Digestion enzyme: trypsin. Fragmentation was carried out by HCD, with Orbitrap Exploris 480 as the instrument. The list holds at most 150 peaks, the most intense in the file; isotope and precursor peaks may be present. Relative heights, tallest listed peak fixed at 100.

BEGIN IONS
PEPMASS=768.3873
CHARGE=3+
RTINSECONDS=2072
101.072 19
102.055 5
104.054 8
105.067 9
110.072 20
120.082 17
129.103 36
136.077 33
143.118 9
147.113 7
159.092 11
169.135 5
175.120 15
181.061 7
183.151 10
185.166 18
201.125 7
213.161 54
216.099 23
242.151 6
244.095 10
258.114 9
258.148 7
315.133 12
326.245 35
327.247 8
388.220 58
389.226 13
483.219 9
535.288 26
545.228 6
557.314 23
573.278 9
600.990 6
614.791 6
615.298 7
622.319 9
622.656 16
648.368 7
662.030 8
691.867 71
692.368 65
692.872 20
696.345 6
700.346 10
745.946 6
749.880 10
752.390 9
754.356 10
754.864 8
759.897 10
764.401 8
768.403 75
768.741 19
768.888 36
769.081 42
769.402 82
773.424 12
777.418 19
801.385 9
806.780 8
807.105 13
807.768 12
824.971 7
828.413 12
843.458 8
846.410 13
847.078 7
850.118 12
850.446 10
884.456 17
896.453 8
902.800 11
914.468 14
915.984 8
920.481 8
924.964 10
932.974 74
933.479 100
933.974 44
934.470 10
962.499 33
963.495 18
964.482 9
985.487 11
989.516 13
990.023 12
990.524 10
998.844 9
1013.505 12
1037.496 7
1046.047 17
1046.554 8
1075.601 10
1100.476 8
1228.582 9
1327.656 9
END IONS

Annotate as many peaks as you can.
147.11: y1, 388.22: y4, 535.29: y5, 648.37: y6, 777.42: y7, 962.50: y9, 1075.60: y10, 216.10: b2, 545.23: b5, 801.39: b7, 914.47: b8, 985.49: b9, 1228.58: b11, 614.79: b11^2, 828.41: b15^2, 129.10: y1-H2O, 896.45: b8-H2O, 315.13: int(AQD), 101.07: immonium Q, 102.06: immonium E, 120.08: immonium F, 389.23: y4+i, 615.30: b11^2+i, 963.50: y9+i

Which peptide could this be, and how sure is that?
SQEEAKQIAQDLGQELFPSGK [0.90]

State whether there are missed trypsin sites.
After K6; 1 in total.

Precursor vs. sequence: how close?
The mass error is -1.7 ppm, as the calculated m/z is 768.3886.

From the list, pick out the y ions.
y1, y4, y5, y6, y7, y9 and y10.

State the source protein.
Major facilitator super MFS 1 (DEACI_1354, A0A8S0WX38), residues 217 to 237.